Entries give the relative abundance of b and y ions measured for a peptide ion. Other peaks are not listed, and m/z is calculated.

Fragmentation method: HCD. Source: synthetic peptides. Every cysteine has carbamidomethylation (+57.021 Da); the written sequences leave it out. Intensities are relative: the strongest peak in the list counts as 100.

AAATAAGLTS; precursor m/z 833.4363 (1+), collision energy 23
207.098	3	y2
214.119	2	b3
315.166	8	b4
377.203	1	y4
386.203	29	b5
448.240	20	y5
457.241	43	b6
514.262	44	b7
519.277	13	y6
620.325	10	y7
627.346	100	b8
691.362	5	y8
728.394	53	b9

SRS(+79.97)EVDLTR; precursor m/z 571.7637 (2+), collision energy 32
175.119	69	y1
244.140	25	b2
276.167	14	y2
389.251	100	y3
411.139	12	b3
504.278	35	y4
603.346	23	y5
732.389	32	y6
754.277	39	b6
867.361	15	b7
899.387	13	y7

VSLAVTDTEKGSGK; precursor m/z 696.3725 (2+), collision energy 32
147.113	15	y1
187.108	17	b2
204.134	7	y2
300.192	20	b3
348.188	12	y4
371.229	50	b4
461.727	8	y9(2+)
470.297	7	b5
476.283	16	y5
511.262	14	y10(2+)
546.780	20	y11(2+)
603.322	18	y12(2+)
605.325	5	y6
646.838	19	y13(2+)
706.373	18	y7
821.400	28	y8
922.448	100	y9
1021.516	53	y10
1092.553	47	y11
1205.637	7	y12
1292.669	5	y13

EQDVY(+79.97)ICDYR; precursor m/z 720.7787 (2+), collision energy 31
175.119	21	y1
258.108	11	b2
338.182	70	y2
373.135	7	b3
453.209	10	y3
534.715	10	y7(2+)
613.240	43	y4
726.324	59	y5
969.354	100	y6
1068.422	29	y7
1183.449	47	y8

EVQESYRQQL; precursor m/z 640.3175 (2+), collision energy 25
229.118	12	b2
354.195	2	y5(2+)
357.177	17	b3
397.711	4	y6(2+)
486.219	7	b4
526.262	33	y8(2+)
544.320	45	y4
573.251	2	b5
575.796	4	y9(2+)
707.383	49	y5
794.416	100	y6
923.458	94	y7
1051.517	52	y8

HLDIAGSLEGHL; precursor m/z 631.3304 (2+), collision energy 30
251.150	100	b2
269.161	30	y2
326.182	30	y3
366.177	26	b3
455.225	13	y4
479.261	21	b4
550.298	15	b5
565.783	32	b11(2+)
568.309	5	y5
607.320	3	b6
655.341	4	y6
694.352	8	b7
712.362	22	y7
783.400	27	y8
807.436	5	b8
896.484	14	y9
936.479	12	b9
993.500	31	b10
1011.511	62	y10
1124.595	21	y11

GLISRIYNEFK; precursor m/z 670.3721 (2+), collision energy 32
147.113	41	y1
171.113	9	b2
284.197	4	b3
294.181	65	y2
371.229	1	b4
423.224	4	y3
459.264	2	b8(2+)
523.785	6	b9(2+)
527.330	12	b5
528.777	2	y8(2+)
537.267	8	y4
585.319	10	y9(2+)
640.414	7	b6
641.861	2	y10(2+)
700.330	6	y5
803.477	15	b7
813.414	4	y6
917.520	25	b8
969.515	2	y7
1046.563	100	b9
1056.547	11	y8
1169.631	8	y9
1193.631	29	b10

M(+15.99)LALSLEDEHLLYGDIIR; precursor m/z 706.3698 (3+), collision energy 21
261.127	53	b2
332.164	42	b3
445.248	16	b4
573.336	11	y5
614.838	5	y10(2+)
634.813	11	b11(2+)
691.355	5	b12(2+)
736.399	11	y6
736.873	11	y12(2+)
793.415	21	y13(2+)
836.931	68	y14(2+)
849.483	11	y7
893.473	84	y15(2+)
928.991	100	y16(2+)
985.533	5	y17(2+)

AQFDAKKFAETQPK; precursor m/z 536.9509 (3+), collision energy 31
147.113	10	y1
200.103	42	b2
244.166	24	y2
347.171	3	b3
372.224	1	y3
468.751	1	b8(2+)
473.272	8	y4
474.761	5	y8(2+)
538.809	6	y9(2+)
574.327	20	y10(2+)
602.314	8	y5
631.841	21	y11(2+)
673.352	12	y6
683.344	2	b12(2+)
705.375	100	y12(2+)
769.404	4	y13(2+)
820.420	17	y7
948.515	8	y8

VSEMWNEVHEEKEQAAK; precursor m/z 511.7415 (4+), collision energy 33
147.113	18	y1
187.108	27	b2
218.150	17	y2
289.187	12	y3
316.150	7	b3
357.181	4	y9(3+)
390.203	1	y10(3+)
402.217	2	y7(2+)
417.246	12	y4
466.738	1	y8(2+)
471.232	2	y12(3+)
533.258	5	y13(3+)
535.267	47	y9(2+)
546.288	10	y5
576.939	7	y14(3+)
584.801	32	y10(2+)
633.284	4	b16(3+)
649.323	24	y11(2+)
674.383	12	y6
706.344	95	y12(2+)
799.384	100	y13(2+)
803.426	16	y7
864.904	59	y14(2+)
932.468	26	y8
1069.527	35	y9
1168.596	10	y10
1297.638	1	y11

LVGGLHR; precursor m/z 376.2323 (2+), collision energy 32
175.119	16	y1
213.160	6	b2
241.645	1	y4(2+)
270.156	5	y5(2+)
312.178	5	y2
319.690	3	y6(2+)
425.262	2	y3
482.283	6	y4
539.305	100	y5
638.373	21	y6

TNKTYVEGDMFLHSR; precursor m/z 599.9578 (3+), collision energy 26
175.119	11	y1
200.109	11	y3(2+)
216.098	33	b2
256.651	22	y4(2+)
262.151	33	y2
330.185	22	y5(2+)
344.193	22	b3
395.705	56	y6(2+)
399.210	89	y3
445.241	22	b4
481.729	44	y8(2+)
504.735	22	b9(2+)
512.294	89	y4
546.251	22	y9(2+)
570.255	22	b10(2+)
595.785	67	y10(2+)
608.304	22	b5
659.362	78	y5
677.316	56	y11(2+)
707.372	22	b6
727.840	100	y12(2+)
790.403	22	y6
791.888	78	y13(2+)
836.415	11	b7
962.451	33	y8
1008.463	33	b9
1091.494	22	y9

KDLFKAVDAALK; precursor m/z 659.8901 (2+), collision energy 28
147.113	97	y1
244.129	40	b2
260.197	45	y2
331.234	21	y3
357.213	35	b3
402.271	81	y4
408.253	8	y8(2+)
481.787	7	y9(2+)
504.282	36	b4
517.298	19	y5
530.295	25	b10(2+)
538.329	43	y10(2+)
586.837	26	b11(2+)
595.843	100	y11(2+)
616.366	26	y6
632.377	40	b5
687.404	74	y7
703.414	17	b6
802.482	11	b7
815.499	46	y8
917.509	36	b8
962.567	37	y9
1059.583	36	b10
1075.651	29	y10
1172.667	37	b11
1190.678	23	y11

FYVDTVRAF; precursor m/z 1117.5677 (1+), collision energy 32
237.123	2	y2
311.139	21	b2
393.224	7	y3
410.207	8	b3
492.293	8	y4
525.234	9	b4
593.341	100	y5
626.282	9	b5
708.367	8	y6
725.350	4	b6
881.452	29	b7
952.489	11	b8
970.499	42	y8